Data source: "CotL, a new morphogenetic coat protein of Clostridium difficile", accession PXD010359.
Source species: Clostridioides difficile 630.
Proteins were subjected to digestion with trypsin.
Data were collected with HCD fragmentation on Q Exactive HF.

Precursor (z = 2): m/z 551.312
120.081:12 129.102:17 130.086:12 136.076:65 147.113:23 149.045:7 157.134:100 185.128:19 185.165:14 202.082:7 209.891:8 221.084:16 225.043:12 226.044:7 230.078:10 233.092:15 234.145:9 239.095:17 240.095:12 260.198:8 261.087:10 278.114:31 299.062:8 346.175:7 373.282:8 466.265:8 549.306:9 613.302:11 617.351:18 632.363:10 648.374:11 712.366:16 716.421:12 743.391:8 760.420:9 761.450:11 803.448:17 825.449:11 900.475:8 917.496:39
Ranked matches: {"AINSVEDLIK": "99%"}
Formula: C48H84N12O17 | Backbone bonds with an ion: 7 of 9 | Organism: Clostridioides difficile | Measured neutral mass: 1100.609 Da
Peak assignments:
147.113 → y1
260.198 → y2
373.282 → y3
617.351 → y5
716.421 → y6
803.448 → y7
917.496 → y8
185.128 → b2
129.102 → y1-18
130.086 → y1-17
900.475 → y8-17
157.134 → a2
202.082 → internal NS